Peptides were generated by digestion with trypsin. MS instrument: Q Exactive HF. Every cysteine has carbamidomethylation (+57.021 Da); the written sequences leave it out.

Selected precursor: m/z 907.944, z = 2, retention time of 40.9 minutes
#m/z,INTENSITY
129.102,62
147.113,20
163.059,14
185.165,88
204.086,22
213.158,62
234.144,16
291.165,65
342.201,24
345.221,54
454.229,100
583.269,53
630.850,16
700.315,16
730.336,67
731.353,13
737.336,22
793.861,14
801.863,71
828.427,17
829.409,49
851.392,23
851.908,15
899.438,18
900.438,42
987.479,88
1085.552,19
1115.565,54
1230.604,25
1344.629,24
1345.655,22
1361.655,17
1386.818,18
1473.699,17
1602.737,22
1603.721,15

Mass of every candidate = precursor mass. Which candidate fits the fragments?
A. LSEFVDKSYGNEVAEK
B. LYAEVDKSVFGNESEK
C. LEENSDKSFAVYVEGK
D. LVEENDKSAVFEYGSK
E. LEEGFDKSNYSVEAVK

Choice D, LVEENDKSAVFEYGSK.

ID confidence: secure
Peaks accounted for: y1 147.113, y2 234.144, y3 291.165, y4 454.229, y5 583.269, y6 730.336, y7 829.409, y8 900.438, y9 987.479, y10 1115.565, y11 1230.604, y12 1344.629, y13 1473.699, y13^2 737.336, y14 1602.737, y14^2 801.863, y15^2 851.392, b2 213.158, b3 342.201, b6 700.315, b10 1085.552, b12 1361.655, y1-H2O 129.102, a2 185.165, parent-NH3^2 899.438